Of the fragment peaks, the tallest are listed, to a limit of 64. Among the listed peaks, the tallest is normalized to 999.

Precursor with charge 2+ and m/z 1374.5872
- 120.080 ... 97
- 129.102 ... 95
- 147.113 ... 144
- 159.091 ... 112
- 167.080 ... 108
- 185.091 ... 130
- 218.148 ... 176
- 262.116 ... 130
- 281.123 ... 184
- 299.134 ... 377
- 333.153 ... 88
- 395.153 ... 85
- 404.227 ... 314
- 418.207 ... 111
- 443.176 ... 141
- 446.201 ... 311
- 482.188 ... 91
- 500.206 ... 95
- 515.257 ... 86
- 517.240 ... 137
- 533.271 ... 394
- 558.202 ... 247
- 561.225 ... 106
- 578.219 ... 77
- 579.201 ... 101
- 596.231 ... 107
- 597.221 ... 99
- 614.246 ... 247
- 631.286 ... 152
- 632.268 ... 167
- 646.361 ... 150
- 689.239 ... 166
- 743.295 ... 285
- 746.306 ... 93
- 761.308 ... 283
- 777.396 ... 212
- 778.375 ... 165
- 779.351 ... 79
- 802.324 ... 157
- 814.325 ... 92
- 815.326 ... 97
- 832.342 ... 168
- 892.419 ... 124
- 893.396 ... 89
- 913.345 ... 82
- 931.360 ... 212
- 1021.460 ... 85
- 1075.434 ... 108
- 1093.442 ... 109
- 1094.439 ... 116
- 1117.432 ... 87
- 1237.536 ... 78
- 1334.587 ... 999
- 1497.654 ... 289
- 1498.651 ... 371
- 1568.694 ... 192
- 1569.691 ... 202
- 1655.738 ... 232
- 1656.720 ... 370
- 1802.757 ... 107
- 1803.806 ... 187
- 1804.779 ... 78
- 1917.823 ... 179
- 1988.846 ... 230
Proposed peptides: {"EADPSNFANFSAYPSEEDMIEWAK": 0.99}
PTMs: none; Calculated monoisotopic mass: 2747.1697 Da; Matched intensity: 77%; Bond coverage: 17 of 23; Source protein: Epidermal growth factor receptor substrate 15 (Eps15, P42567); Species: Mus musculus
Identified fragments:
y11	1334.587
y4	533.271
internal PSN	299.134
y12 13C	1498.651
y3	404.227
internal PSNF	446.201
y12	1497.654
b7-H2O	743.295
b7	761.308
internal PSEED	558.202
b6	614.246
y14	1655.738
y6	777.396
y13 13C	1569.691
y13	1568.694
internal PSN-H2O	281.123
y2	218.148
b8	832.342
internal PSEEDM	689.239
internal PSNFAN	631.286
y5	646.361
y1	147.113
internal PSEE	443.176
internal PSNFA	517.240
internal PS	185.091
internal NF	262.116
y7	892.419
b10 13C	1094.439
imm W	159.091
b10	1093.442
internal PS-H2O	167.080
b10-H2O	1075.434
b6-H2O	596.231
b6-NH3	597.221
b8-NH3	815.326
imm F	120.080
b5	500.206
y1-H2O	129.102
b8-H2O	814.325
b5-H2O	482.188
y15-NH3^2	893.396
internal NFA	333.153
y4-H2O	515.257
b4-H2O	395.153
y8	1021.460
y10	1237.536

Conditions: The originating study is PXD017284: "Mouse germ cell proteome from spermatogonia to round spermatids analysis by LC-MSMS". Sample source (organism): Mus musculus. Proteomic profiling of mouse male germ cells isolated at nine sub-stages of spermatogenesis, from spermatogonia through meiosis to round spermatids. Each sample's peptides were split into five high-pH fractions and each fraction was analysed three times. Sample conditions: material: male germ cells; fraction: fraction 1. The sample was digested using trypsin. These are HCD spectra acquired on Q Exactive HF.